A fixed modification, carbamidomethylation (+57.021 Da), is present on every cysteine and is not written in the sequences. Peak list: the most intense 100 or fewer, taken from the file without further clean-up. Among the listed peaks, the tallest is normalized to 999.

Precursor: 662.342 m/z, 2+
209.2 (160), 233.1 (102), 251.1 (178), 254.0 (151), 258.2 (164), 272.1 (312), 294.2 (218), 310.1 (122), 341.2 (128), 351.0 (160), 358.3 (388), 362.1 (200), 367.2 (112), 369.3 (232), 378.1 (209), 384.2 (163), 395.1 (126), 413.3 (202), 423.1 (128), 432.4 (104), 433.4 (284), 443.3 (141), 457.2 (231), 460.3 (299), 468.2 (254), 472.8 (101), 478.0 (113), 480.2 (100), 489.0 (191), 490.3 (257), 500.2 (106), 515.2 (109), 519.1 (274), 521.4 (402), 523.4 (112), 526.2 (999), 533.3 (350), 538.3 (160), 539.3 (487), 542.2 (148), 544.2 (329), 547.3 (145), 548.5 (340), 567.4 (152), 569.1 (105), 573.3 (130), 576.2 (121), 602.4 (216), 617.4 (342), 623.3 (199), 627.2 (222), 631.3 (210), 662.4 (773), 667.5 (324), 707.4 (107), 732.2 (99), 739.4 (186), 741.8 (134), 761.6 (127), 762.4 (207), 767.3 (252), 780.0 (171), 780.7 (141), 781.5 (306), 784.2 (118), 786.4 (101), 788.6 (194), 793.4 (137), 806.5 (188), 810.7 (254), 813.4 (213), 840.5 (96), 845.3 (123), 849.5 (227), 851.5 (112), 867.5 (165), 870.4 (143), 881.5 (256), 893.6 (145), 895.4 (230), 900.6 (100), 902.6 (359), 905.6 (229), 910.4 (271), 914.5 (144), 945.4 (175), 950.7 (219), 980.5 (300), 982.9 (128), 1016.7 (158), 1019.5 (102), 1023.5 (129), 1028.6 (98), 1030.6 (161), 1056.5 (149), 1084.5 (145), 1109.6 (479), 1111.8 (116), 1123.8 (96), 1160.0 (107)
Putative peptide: DVESIIEDLYK
Chance of being right: 0.99
Modified residues: none
Calculated monoisotopic mass: 1322.6606 Da
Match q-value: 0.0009
Neutral mass: 1322.669 Da
Order not fixed by the main ion series: D1-V2, Y10-K11
Peak annotations:
b(5)-18: 526.2
y(9): 1109.6
b(5): 544.2
y(5): 667.5
y(8): 980.5
y(4): 538.3
y(7): 893.6
y(3): 423.1
y(2): 310.1
b(7): 786.4

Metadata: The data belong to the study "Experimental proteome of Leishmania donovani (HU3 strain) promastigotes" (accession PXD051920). The sample was taken from Leishmania donovani. Experimental condition: strain: HU3; material: promastigote cells; time: mid-logarithmic growth phase; medium: RPMI with 10% fetal bovine serum and hemin. The protein sample was treated with trypsin for digestion. The instrument was LTQ Orbitrap Velos. Fragment tolerance: 0.5 m/z.